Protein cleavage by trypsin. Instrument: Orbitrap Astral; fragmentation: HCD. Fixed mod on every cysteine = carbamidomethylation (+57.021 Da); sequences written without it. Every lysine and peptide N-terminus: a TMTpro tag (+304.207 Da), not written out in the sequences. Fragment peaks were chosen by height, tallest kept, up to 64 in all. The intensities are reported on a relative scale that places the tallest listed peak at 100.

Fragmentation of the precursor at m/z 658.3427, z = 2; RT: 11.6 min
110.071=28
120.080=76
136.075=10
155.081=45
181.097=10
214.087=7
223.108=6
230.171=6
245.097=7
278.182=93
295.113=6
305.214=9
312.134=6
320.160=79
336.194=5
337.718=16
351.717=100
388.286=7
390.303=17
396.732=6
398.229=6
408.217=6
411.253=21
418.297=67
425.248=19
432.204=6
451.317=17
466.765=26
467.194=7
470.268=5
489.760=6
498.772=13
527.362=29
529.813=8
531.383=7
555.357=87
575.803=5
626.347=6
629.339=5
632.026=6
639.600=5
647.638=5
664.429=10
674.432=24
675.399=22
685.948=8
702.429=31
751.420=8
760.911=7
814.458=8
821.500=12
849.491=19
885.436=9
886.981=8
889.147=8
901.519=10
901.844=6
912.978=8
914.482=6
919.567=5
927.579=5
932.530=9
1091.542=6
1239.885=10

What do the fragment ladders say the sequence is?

Precursor (2+) at m/z 658.3427: neutral mass 1314.671 Da.

The y ions, taken from the C-terminus, build up from water plus a proton (19.018):
y2 223.108: +204.090 = possibly F + G (order not shown)
y3 320.160: +97.052 = P
y4 467.194: +147.034 = M(+15.99)
Last y -> MH+ (whole peptide): 848.48 = residues left unassigned

For the b series, read from the N-terminus and start from a proton (1.007):
b1 418.297: +417.290 = L/I with the terminal +304.21
b2 555.357: +137.060 = H
b3 702.429: +147.072 = F
b4 849.491: +147.062 = F

Combined: LHFFM[Oxidation]P[204.090]. These steps give only the mass of each gap. Each L may be isoleucine.

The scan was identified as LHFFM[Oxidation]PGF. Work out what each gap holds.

Gap 204.090 -> GF (204.090)
The whole peptide comes to 1314.676 Da, against 1314.671 measured.

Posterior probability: 0.99
Assigned peaks:
m/z 110.071: imm. H
m/z 120.080: imm. F
m/z 155.081: PG internal
m/z 223.108: y2
m/z 245.097: M[Oxidation]P internal
m/z 305.214: intact tag
m/z 320.160: y3
m/z 390.303: a1
m/z 418.297: b1
m/z 425.248: b4(2+)
m/z 432.204: HFF internal
m/z 467.194: y4
m/z 489.760: b5-H2O(2+)
m/z 498.772: b5(2+)
m/z 527.362: a2
m/z 555.357: b2
m/z 575.803: b7(2+)
m/z 626.347: p-CH4SO(2+)
m/z 674.432: a3
m/z 702.429: b3
m/z 821.500: a4
m/z 849.491: b4
m/z 932.530: b5-CH4SO